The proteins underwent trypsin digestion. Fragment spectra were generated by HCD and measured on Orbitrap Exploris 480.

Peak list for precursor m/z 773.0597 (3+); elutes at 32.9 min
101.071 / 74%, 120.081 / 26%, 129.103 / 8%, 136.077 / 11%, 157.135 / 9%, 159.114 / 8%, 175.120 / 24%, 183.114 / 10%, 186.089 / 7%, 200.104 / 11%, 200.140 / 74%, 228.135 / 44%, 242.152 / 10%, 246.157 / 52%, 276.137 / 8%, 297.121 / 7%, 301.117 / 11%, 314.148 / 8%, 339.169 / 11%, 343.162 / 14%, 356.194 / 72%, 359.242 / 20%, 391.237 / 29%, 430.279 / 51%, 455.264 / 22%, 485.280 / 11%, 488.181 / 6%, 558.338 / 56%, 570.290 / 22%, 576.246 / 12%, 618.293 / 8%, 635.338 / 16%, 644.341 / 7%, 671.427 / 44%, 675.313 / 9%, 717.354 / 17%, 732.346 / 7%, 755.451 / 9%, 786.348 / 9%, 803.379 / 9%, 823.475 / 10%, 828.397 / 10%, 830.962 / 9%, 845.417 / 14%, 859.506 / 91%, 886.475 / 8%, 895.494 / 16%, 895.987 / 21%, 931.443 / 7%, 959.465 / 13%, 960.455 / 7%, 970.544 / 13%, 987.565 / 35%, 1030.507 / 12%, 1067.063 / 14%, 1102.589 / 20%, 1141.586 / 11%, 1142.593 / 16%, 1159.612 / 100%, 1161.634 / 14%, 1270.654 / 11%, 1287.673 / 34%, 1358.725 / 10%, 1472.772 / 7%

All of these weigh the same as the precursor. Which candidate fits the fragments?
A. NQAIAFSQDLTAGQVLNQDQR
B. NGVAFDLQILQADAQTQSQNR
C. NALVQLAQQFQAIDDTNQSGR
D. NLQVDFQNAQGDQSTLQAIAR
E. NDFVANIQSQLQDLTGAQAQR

Candidate D, NLQVDFQNAQGDQSTLQAIAR. The counts of b and y ions that match are 2 for A, 5 for B, 3 for C, 20 for D and 1 for E.

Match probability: 99%
Peak labels: 101.07 -> Q immonium | 120.08 -> F immonium | 175.12 -> y1 | 186.09 -> int(NA) | 200.10 -> int(AQ) | 200.14 -> a2 | 228.14 -> b2 | 242.15 -> int(LQ) | 246.16 -> y2 | 276.14 -> int(FQ) | 301.12 -> int(QGD) | 314.15 -> int(QNA) | 339.17 -> b3-NH3 | 343.16 -> int(QVD) | 356.19 -> b3 | 359.24 -> y3 | 430.28 -> y4 | 455.26 -> b4 | 485.28 -> y9-H2O++ | 558.34 -> y5 | 570.29 -> b5 | 635.34 -> y12-H2O++ | 644.34 -> y12++ | 671.43 -> y6 | 717.35 -> b6 | 755.45 -> y7-NH3 | 828.40 -> b7-NH3 | 845.42 -> b7 | 859.51 -> y8 | 959.47 -> b8 | 970.54 -> y9-NH3 | 987.57 -> y9 | 1030.51 -> b9 | 1102.59 -> y10 | 1142.59 -> y11-NH3 | 1159.61 -> y11 | 1270.65 -> y12-NH3 | 1287.67 -> y12